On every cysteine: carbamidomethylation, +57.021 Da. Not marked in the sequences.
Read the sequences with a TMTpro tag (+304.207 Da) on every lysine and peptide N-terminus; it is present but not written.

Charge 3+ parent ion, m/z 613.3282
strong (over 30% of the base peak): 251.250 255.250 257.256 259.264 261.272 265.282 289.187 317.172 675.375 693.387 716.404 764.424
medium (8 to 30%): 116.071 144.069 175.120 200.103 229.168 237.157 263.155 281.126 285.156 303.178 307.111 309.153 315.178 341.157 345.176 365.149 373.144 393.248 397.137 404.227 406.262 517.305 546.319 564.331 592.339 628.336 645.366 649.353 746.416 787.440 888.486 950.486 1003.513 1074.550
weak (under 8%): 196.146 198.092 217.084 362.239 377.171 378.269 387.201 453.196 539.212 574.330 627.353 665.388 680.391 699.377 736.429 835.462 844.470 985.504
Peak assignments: 175.120 [y1] | 303.178 [y2] | 404.227 [y3] | 517.305 [y4] | 645.366 [y5] | 716.404 [y6] | 787.440 [y7] | 888.486 [y8] | 1003.513 [y9] | 1074.550 [y10] | 406.262 [b1] | 592.339 [b2] | 693.387 [b3] | 764.424 [b4] | 835.462 [b5] | 950.486 [b6] | 387.201 [y3-NH3] | 627.353 [y5-H2O] | 628.336 [y5-NH3] | 699.377 [y6-NH3] | 985.504 [y9-H2O] | 574.330 [b2-H2O] | 675.375 [b3-H2O] | 746.416 [b4-H2O] | 378.269 [a1] | 665.388 [a3] | 736.429 [a4]
Peptide call: TWTAADTAAQITQR (very strong, 99%)
PTMs: only the fixed ones
Share of listed intensity explained: 32%
Bond coverage: 13 of 13
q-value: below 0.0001

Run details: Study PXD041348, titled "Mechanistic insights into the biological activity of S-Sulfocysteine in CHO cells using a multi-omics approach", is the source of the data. This sample is of Cricetulus griseus origin. The sample: run type: fraction series; strain: CHO-K1 GS; material: cells; extract: tryptic peptides, high pH reversed-phase fraction; fraction: fraction 3. The proteins were cleaved with trypsin. The mass spectrometer used for acquisition was timsTOF Pro.